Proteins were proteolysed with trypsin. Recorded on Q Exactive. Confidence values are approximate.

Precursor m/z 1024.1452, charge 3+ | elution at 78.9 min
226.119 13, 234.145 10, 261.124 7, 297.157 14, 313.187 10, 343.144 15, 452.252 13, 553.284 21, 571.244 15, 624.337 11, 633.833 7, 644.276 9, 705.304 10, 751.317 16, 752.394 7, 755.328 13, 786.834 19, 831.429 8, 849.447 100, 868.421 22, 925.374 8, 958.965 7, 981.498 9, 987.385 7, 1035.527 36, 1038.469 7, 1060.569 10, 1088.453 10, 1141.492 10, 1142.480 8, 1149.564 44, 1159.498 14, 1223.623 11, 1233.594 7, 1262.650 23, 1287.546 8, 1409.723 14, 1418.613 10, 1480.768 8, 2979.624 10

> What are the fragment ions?
234.145,y2+
452.252,y4+
624.337,y6+
752.394,y7+
849.447,y8+
1035.527,y9+
1149.564,y10+
1262.650,y11+
1409.723,y12+
1480.768,y13+
313.187,b3+
1088.453,b10+
1159.498,b11+
1287.546,b12+
831.429,y8-H2O+
226.119,internal-PQ
297.157,internal-PQA

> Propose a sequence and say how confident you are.
QAIDDDSNQTAQMTAAFLNWPQATFASK
Confidence: confident, 99%

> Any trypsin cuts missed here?
None present.